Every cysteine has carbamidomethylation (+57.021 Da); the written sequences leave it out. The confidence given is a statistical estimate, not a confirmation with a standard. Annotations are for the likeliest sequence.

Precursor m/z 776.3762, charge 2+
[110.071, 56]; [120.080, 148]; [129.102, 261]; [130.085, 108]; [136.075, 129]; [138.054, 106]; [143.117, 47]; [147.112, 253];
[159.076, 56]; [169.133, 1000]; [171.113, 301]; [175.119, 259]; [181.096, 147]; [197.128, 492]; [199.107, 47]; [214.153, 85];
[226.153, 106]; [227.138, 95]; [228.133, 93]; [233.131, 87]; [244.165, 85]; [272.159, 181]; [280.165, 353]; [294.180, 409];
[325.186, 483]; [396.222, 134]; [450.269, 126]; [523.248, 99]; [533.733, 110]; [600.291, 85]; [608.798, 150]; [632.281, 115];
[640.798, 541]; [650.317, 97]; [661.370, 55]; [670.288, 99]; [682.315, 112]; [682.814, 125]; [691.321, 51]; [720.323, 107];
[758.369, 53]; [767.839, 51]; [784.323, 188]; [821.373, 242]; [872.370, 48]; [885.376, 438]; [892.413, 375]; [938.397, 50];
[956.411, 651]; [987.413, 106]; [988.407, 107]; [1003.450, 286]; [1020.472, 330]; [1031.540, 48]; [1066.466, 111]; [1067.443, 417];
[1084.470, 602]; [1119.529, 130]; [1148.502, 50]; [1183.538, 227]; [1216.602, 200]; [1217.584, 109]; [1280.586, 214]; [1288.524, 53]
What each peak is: [(147.112, "y1"), (294.180, "y2"), (523.248, "y4"), (670.288, "y5"), (784.323, "y6"), (885.376, "y7"), (956.411, "y8"), (1084.470, "y9"), (1183.538, "y10"), (1280.586, "y11"), (640.798, "y11++"), (691.321, "y12++"), (171.113, "b2"), (272.159, "b3"), (129.102, "y1-H2O"), (130.085, "y1-NH3"), (821.373, "y7-CH4SO"), (892.413, "y8-CH4SO"), (938.397, "y8-H2O"), (1020.472, "y9-CH4SO"), (1066.466, "y9-H2O"), (1067.443, "y9-NH3"), (533.733, "y9-H2O++"), (608.798, "y11-CH4SO++"), (632.281, "y11-NH3++"), (682.315, "y12-H2O++"), (682.814, "y12-NH3++"), (450.269, "b5-H2O"), (143.117, "a2"), (244.165, "a3"), (159.076, "internal-GT"), (169.133, "internal-PV-CO"), (181.096, "internal-TP-H2O"), (197.128, "internal-PV"), (199.107, "internal-TP"), (228.133, "internal-VQ"), (325.186, "internal-PVQ"), (396.222, "internal-PVQA"), (120.080, "imm(F)")]
ID: IGTPVQATNM[Oxidation]NDFK
Conf.: almost certain, 99%
PTMs: oxidation on M10
Calculated monoisotopic mass: 1550.7399 Da
Error: -1.3 ppm
Share of listed intensity explained: 77%
Backbone bonds with an ion: 11 of 13
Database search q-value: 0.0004
Protein match: Thioredoxin-like protein 1 (Txnl1, Q8CDN6)
Protein's organism: Mus musculus
Measured neutral mass: 1550.738 Da
Specificity: one end was not made by the enzyme
Order not shown by the fragments: I1-G2, N11-D12

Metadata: Organism: Mus musculus. Proteins were proteolysed with trypsin. Mass spectrometer: Q Exactive Plus. Fragmentation method: HCD.